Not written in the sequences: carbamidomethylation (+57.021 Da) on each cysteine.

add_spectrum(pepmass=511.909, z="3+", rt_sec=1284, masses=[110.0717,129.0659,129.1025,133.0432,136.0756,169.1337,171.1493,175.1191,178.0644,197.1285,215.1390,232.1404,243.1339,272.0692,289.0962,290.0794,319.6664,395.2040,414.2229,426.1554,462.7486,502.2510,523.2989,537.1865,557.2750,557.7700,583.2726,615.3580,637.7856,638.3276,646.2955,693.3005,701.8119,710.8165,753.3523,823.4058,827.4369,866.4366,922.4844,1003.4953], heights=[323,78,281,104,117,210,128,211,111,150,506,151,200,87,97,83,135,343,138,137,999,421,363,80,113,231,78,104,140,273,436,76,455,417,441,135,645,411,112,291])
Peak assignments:
110.0717 immonium H
133.0432 immonium C(cam)
136.0756 immonium Y
175.1191 y1
215.1390 a2
232.1404 y2
243.1339 b2
272.0692 int EC-H2O
289.0962 int CQ
290.0794 int EC
319.6664 y5++
395.2040 y3
426.1554 int CQH
502.2510 y8++
523.2989 y4
557.2750 y9-H2O++
557.7700 y9-NH3++
637.7856 y10-NH3++
638.3276 y5
646.2955 y10++
701.8119 y11-H2O++
710.8165 y11++
753.3523 y6
866.4366 y7
1003.4953 y8
First choice: IECQHLDDKYGR (99%)
Matched intensity: 66% | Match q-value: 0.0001 | Neutral mass: 1532.705 Da | Order not shown by the fragments: C3-Q4

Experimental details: The sample was obtained from Moorella thermoacetica ATCC 39073. Spores lysed by bead beating, proteins given a short SDS-PAGE migration and in-gel trypsin digestion; nanoLC C18 75-min gradient on a Q Exactive Plus, data-dependent HCD, label-free spectral counting. Recorded for this sample: strain: ATCC 39073; material: spores; treatment: sporulation at 55 °C; medium: meat liver agar; extract: total spore protein extract. Digested with trypsin. Mass spectrometer Exactive Plus, fragmentation HCD.